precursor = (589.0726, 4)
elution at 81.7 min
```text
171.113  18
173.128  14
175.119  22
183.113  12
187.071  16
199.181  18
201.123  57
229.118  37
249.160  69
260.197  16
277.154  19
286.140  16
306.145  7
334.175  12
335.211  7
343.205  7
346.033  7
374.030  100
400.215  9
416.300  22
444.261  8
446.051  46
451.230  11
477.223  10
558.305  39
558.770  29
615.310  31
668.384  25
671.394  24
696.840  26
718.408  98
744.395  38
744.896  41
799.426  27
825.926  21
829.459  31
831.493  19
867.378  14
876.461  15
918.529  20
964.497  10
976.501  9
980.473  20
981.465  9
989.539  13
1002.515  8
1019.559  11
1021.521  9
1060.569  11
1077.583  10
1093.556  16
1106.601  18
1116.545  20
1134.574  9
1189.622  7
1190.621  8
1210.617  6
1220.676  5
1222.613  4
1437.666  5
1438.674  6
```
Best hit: KPAFNLSAFGTLSTSLGNSSILK (99%)
Calculated mass: 2352.2689 Da
Precursor mass error: -3.2 ppm
Matched intensity: 23%
Cleavages seen: 10 of 22
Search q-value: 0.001
Protein match: Nuclear pore complex protein Nup153 (Nup153, E9Q3G8)
Position in protein: 229-251
Measured neutral mass: 2352.261 Da
Stretches of unproven order: K1-F4, S7-A8, F9-L12, G17-I21, L22-K23
Peaks accounted for: [(718.41, "y7"), (558.31, "b5"), (829.46, "b8"), (671.39, "b6"), (918.53, "y9"), (831.49, "y8"), (1106.60, "y11"), (260.20, "y2"), (1019.56, "y10"), (444.26, "b4"), (306.15, "internal-SAF")]

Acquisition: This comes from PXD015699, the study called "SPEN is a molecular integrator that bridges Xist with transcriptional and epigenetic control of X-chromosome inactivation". Sample: Mus musculus. Sample details: material: nuclear extract; extract: GFP-trap immunoprecipitate. The proteins underwent trypsin digestion. MS2 spectra: HCD, acquired on Q Exactive HF-X.